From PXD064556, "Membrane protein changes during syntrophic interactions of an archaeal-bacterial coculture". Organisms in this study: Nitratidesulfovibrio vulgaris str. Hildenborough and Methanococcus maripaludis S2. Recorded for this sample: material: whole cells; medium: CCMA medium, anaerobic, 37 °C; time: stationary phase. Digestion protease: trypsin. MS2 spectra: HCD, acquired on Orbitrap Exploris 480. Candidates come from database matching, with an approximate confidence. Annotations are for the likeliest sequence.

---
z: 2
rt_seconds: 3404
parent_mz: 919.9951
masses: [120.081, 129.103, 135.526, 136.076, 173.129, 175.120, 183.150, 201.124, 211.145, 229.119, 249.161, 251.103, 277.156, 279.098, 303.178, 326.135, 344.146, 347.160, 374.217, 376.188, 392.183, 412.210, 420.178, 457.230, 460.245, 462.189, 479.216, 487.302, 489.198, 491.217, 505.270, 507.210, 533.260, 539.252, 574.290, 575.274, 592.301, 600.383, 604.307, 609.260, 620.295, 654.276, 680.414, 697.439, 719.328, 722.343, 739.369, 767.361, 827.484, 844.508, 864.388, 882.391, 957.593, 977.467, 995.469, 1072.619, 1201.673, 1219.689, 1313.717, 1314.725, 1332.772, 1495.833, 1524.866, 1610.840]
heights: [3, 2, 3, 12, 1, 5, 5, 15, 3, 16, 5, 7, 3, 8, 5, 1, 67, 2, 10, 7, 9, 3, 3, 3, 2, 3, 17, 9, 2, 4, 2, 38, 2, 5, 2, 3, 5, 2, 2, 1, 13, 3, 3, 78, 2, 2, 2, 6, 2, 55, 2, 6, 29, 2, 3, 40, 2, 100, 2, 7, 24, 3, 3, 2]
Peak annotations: 120.081 immonium F; 136.076 immonium Y; 175.120 y1; 183.150 int PI-CO; 201.124 a2; 211.145 int PI; 229.119 b2; 249.161 int YI-CO; 251.103 int DY-CO; 277.156 int YI; 279.098 int DY; 303.178 y2; 326.135 b3-H2O; 344.146 b3; 374.217 y3; 376.188 int IFD; 392.183 int LDY; 479.216 a4; 487.302 y4; 489.198 b4-H2O; 505.270 int LDYI; 507.210 b4; 539.252 int DYIF; 592.301 a5; 600.383 y5; 620.295 b5; 680.414 y6-NH3; 697.439 y6; 739.369 a6; 767.361 b6; 827.484 y7-NH3; 844.508 y7; 864.388 b7-H2O; 882.391 b7; 957.593 y8; 977.467 b8-H2O; 995.469 b8; 1072.619 y9; 1201.673 y10-H2O; 1219.689 y10; 1332.772 y11; 1495.833 y12
Shortlist:
- DLDYIFDLFPILAQR: 99%
Modifications: none
Elemental formula: C88H131N19O24
Share of listed intensity explained: 92%
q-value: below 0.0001
Organism: Nitratidesulfovibrio vulgaris